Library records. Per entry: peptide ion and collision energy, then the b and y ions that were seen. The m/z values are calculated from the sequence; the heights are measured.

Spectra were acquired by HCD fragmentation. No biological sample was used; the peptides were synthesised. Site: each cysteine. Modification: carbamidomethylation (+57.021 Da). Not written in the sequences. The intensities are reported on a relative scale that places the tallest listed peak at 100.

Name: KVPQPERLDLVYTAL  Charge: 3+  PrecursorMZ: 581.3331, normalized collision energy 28
132.10 68 y1
203.14 43 y2
228.17 9 b2
304.19 8 y3
453.28 2 b4
467.25 3 y4
532.30 6 b9²⁺
588.84 28 b10²⁺
638.37 100 b11²⁺
679.38 2 b6
719.91 48 b12²⁺
757.91 1 y13²⁺
770.43 55 b13²⁺
805.95 50 b14²⁺
1176.67 1 b10
1275.74 1 b11

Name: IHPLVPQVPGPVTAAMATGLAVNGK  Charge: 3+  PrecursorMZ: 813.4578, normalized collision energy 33
147.11 9 y1
204.13 16 y2
251.15 77 b2
318.18 53 y3
329.21 2 b6²⁺
348.20 6 b3
393.24 4 b7²⁺
417.25 26 y4
442.77 4 b8²⁺
461.29 18 b4
488.28 32 y5
491.30 2 b9²⁺
560.36 100 b5
601.37 10 y6
657.41 2 b6
658.39 42 y7
668.39 4 b13²⁺
700.88 3 y15²⁺
703.91 6 b14²⁺
729.39 2 y16²⁺
739.43 13 b15²⁺
759.44 48 y8
777.92 22 y17²⁺
785.47 28 b7
804.95 4 b16²⁺
830.47 48 y9
884.54 71 b8
919.50 3 b19²⁺
961.51 32 y10
1032.55 24 y11
1038.61 11 b10
1103.59 14 y12
1204.64 24 y13
1234.73 4 b12
1303.70 4 y14
1554.83 8 y17

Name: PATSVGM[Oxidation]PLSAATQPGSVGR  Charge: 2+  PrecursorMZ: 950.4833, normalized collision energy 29
169.10 9 b2
175.12 4 y1
232.14 9 y2
270.14 18 b3
331.21 3 y3
357.18 14 b4
456.25 8 b5
475.26 3 y5
513.27 4 b6
572.31 55 y12²⁺
572.32 55 y6
620.84 5 y13²⁺
660.30 13 b7
694.35 2 y14²⁺
700.37 9 y7
801.42 13 y8
866.44 3 y18²⁺
870.44 5 b9
872.46 19 y9
943.50 18 y10
957.47 3 b10
1028.51 3 b11
1030.53 28 y11
1099.55 3 b12
1143.61 6 y12
1240.66 100 y13
1328.65 6 b14
1387.70 8 y14
1444.72 27 y15
1543.79 5 y16

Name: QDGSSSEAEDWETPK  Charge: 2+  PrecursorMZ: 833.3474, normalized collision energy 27
147.11 7 y1
244.09 38 b2
244.17 97 y2
301.11 14 b3
345.21 56 y3
388.15 16 b4
474.26 19 y4
475.18 6 b5
562.21 3 b6
596.26 1 y10²⁺
639.78 1 y11²⁺
660.34 45 y5
691.25 7 b7
762.29 3 b8
775.36 43 y6
891.33 4 b9
904.40 55 y7
975.44 100 y8
1006.36 6 b10
1104.48 55 y9
1191.52 68 y10
1278.55 54 y11
1321.48 4 b12
1365.58 16 y12
1422.60 45 y13
1519.58 1 b14
1537.63 15 y14

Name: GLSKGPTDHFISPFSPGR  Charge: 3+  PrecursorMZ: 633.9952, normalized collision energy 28
171.11 9 b2
175.12 4 y1
258.14 4 b3
329.19 6 y3
330.68 16 y6²⁺
374.19 4 y7²⁺
386.24 3 b4
416.23 7 y4
443.26 3 b5
447.23 66 b9²⁺
520.76 66 b10²⁺
563.29 21 y5
572.80 10 y10²⁺
577.30 42 b11²⁺
620.82 32 b12²⁺
630.31 2 y11²⁺
660.35 74 y6
729.36 15 y13²⁺
747.38 100 y7
756.39 17 b8
757.87 43 y14²⁺
786.40 4 b15²⁺
821.92 14 y15²⁺
860.46 62 y8
863.43 2 b17²⁺
865.44 31 y16²⁺
893.45 19 b9
1007.53 21 y9
1040.52 3 b10
1144.59 3 y10
1240.63 4 b12

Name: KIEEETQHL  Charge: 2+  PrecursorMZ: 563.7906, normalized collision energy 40
132.10 1 y1
242.19 9 b2
269.16 100 y2
371.23 4 b3
397.22 7 y3
498.27 12 y4
500.27 3 b4
627.31 8 y5
629.31 5 b5
730.36 7 b6
756.35 9 y6
858.42 16 b7
885.39 33 y7
998.48 16 y8

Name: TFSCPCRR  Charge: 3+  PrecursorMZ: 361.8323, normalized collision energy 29
175.12 13 y1
246.13 1 y3²⁺
249.12 3 b2
294.66 14 y4²⁺
331.22 1 y2
374.67 10 y5²⁺
418.19 100 y6²⁺
491.25 1 y3
491.72 46 y7²⁺
588.30 6 y4
748.33 1 y5

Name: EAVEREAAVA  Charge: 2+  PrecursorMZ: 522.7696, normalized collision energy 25
189.12 37 y2
201.09 9 b2
260.16 4 y3
300.16 2 b3
393.19 5 b7²⁺
422.73 1 y8²⁺
428.71 21 b8²⁺
460.24 1 y5
478.25 11 b9²⁺
585.30 2 b5
616.34 3 y6
714.34 2 b6
745.38 13 y7
785.38 12 b7
844.45 13 y8
856.42 100 b8
915.49 2 y9
955.48 8 b9

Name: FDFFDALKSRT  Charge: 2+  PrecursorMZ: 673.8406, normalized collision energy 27
263.10 32 b2
276.17 3 y2
338.21 2 y6²⁺
363.20 20 y3
395.72 5 y7²⁺
410.17 34 b3
469.26 18 y8²⁺
491.29 25 y4
542.79 100 y9²⁺
557.24 2 b4
600.31 29 y10²⁺
604.38 19 y5
614.31 18 b10²⁺
672.27 7 b5
675.41 33 y6
743.30 5 b6
790.44 42 y7
856.39 3 b7
937.51 26 y8
984.48 1 b8
1071.51 1 b9
1084.58 12 y9
1199.61 4 y10